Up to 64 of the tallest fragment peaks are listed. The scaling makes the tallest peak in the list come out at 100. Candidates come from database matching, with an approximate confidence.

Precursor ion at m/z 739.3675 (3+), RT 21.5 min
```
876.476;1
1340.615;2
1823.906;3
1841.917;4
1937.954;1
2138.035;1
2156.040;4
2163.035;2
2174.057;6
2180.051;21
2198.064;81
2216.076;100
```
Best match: KMDSRGEHRQDRRERPY [uncertain, 60%]
Neutral mass: 2215.081 Da
Ions assigned: precursor at 2216.076, y14 at 1841.917, y14-H2O at 1823.906, b11 at 1340.615, b15 at 1937.954, y6 at 876.476

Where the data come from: Conditions of this sample: organism: Homo sapiens infected with Mycobacterium bovis BCG; strain: THP-1; material: macrophage-like cells (PMA-differentiated); treatment: infection with BCG-GFP; extract: HLA class I-bound peptides (W6/32 immunoprecipitation); fraction: pooled even HPLC fractions. No digest: the peptides were measured without adding a protease. The instrument used was Orbitrap Fusion Lumos.